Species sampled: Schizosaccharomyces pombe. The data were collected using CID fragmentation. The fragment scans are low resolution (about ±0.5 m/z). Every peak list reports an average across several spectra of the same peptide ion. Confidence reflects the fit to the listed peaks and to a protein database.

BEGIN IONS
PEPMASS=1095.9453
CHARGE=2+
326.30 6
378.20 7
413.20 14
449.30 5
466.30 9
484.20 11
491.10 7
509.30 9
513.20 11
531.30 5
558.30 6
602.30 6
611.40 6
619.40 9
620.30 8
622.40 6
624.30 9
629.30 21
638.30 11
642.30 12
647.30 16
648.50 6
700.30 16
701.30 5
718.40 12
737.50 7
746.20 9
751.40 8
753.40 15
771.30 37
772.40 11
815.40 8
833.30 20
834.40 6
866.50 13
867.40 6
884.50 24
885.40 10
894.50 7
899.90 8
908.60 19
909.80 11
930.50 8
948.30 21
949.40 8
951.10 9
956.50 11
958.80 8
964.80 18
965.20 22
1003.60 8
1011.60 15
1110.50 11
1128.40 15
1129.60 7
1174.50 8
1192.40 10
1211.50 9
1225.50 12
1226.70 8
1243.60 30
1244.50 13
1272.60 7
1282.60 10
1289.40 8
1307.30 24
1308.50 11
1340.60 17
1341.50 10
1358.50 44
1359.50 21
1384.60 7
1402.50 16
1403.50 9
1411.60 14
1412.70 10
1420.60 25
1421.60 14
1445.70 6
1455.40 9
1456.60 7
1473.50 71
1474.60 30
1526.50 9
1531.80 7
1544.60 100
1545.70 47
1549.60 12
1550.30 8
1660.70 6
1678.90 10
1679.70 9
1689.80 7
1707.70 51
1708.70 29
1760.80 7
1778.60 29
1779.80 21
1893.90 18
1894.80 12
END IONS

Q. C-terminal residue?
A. D, that is, aspartate.

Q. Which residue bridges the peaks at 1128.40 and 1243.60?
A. It works out to 115.20, which fits aspartate (D) (residue mass 115.03).

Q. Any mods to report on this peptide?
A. Negative.

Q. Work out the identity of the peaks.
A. 513.20 -> y4, 642.30 -> y5 +E, 771.30 -> y6 +E, 884.50 -> y7 +I, 1128.40 -> y9 +ED, 1243.60 -> y10 +D, 622.40 -> y10^2+, 1358.50 -> y11 +D, 1473.50 -> y12 +D, 737.50 -> y12^2+, 1544.60 -> y13 +A, 1707.70 -> y14 +Y, 1778.60 -> y15 +A, 1893.90 -> y16 +D, 413.20 -> b4, 484.20 -> b5 +A, 647.30 -> b6 +Y, 718.40 -> b7 +A, 833.30 -> b8 +D, 948.30 -> b9 +D, 1192.40 -> b11 +DE, 1307.30 -> b12 +D, 1420.60 -> b13 +I, 1549.60 -> b14 +E, 908.60 -> b16^2+ +EH, 624.30 -> y5-H2O, 1110.50 -> y9-H2O, 1225.50 -> y10-H2O, 1340.60 -> y11-H2O, 1526.50 -> y13-H2O, 1689.80 -> y14-H2O, 1760.80 -> y15-H2O, 466.30 -> b5-H2O, 629.30 -> b6-H2O, 700.30 -> b7-H2O, 815.40 -> b8-H2O, 930.50 -> b9-H2O, 1174.50 -> b11-H2O, 1289.40 -> b12-H2O, 1402.50 -> b13-H2O, 1660.70 -> b15-H2O, 619.40 -> a6, 701.30 -> b7-H2O iso1, 772.40 -> y6 iso1, 834.40 -> b8 iso1, 885.40 -> y7 iso1, 949.40 -> b9 iso1, 1129.60 -> y9 iso1, 1226.70 -> y10-H2O iso1, 1244.50 -> y10 iso1, 1308.50 -> b12 iso1, 1341.50 -> y11-H2O iso1, 1359.50 -> y11 iso1, 1403.50 -> b13-H2O iso1, 1421.60 -> b13 iso1, 1474.60 -> y12 iso1, 1545.70 -> y13 iso1, 1708.70 -> y14 iso1, 1894.80 -> y16 iso1

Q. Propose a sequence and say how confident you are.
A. SPLDAYADDDEDIEEHLED (confidence 0.99)

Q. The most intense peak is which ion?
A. The m/z 1544.60 peak is y13, meaning the last 13 residues (ADDDEDIEEHLED), charge 1+.

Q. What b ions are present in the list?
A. b4, b5, b6, b7, b8, b9, b11, b12, b13, b14 and b16.